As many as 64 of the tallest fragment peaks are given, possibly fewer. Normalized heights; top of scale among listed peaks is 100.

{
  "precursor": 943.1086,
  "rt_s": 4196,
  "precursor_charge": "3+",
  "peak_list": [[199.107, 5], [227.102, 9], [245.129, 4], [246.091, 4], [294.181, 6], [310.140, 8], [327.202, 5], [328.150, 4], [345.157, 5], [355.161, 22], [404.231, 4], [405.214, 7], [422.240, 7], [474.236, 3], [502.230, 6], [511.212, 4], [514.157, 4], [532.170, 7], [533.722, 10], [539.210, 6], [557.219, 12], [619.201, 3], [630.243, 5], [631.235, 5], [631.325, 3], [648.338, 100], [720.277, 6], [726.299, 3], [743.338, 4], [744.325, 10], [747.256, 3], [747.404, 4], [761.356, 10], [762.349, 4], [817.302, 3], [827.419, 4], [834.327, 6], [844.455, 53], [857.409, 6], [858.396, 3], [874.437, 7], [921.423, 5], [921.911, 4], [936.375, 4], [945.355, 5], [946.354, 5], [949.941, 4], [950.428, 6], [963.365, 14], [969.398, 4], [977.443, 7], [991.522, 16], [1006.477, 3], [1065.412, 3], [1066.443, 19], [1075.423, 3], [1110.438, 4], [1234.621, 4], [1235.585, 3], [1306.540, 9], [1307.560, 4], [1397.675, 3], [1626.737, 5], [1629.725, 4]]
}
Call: SSEMNVLIPTEGGDYNEFPVPEQFK (probable)
PTMs: none | Molecular formula: C126H187N29O43S | Theoretical neutral mass: 2826.3058 Da | Precursor mass error: -0.7 ppm | Cleavages seen: 11 of 24 | Protein match: Adenylyl cyclase-associated protein (CAP1, A0A8C0YXX5) | Measured neutral mass: 2826.304 Da | Residues the ladder does not order: S1-L7, P9-E11, G12-D14, N16-E17, P21-E22, F24-K25
Peak identities: int(PT) = 199.107; int(PE) = 227.102; int(FP) = 245.129; int(MN) = 246.091; y2 = 294.181; int(PTE-H2O) = 310.140; int(NVL) = 327.202; int(PTE) = 328.150; int(MNV) = 345.157; int(PEQ) = 355.161; y3-H2O = 404.231; y3-NH3 = 405.214; y3 = 422.240; int(PEQF) = 502.230; b5-NH3 = 532.170; int(PTEGGD) = 557.219; b6-H2O = 630.243; b6-NH3 = 631.235; y5 = 648.338; b7-H2O = 743.338; b7-NH3 = 744.325; y6 = 747.404; b7 = 761.356; y7-NH3 = 827.419; y7 = 844.455; b8-NH3 = 857.409; b8 = 874.437; y17²⁺ = 977.443; y8 = 991.522; y10 = 1234.621; y11 = 1397.675; y14 = 1626.737

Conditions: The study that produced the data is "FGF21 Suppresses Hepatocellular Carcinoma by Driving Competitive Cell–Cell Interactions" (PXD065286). Species of origin: Canis lupus familiaris. MDCK cells with Tet-induced Scrib shRNA, biotin-switch assay, S-nitrosylated cysteines labelled with iodoTMT, anti-FLAG immunoprecipitation of ASK1, tryptic digestion, LC-MS/MS on Q Exactive. Conditions of this sample: strain: MDCK; material: cells; genotype: FLAG-tagged ASK1 stable expression with tetracycline-inducible Scrib shRNA; extract: biotin switch, anti-FLAG immunoprecipitation of ASK1, trypsin digest. Proteolysis: trypsin. What were the spectra measured on? Q Exactive.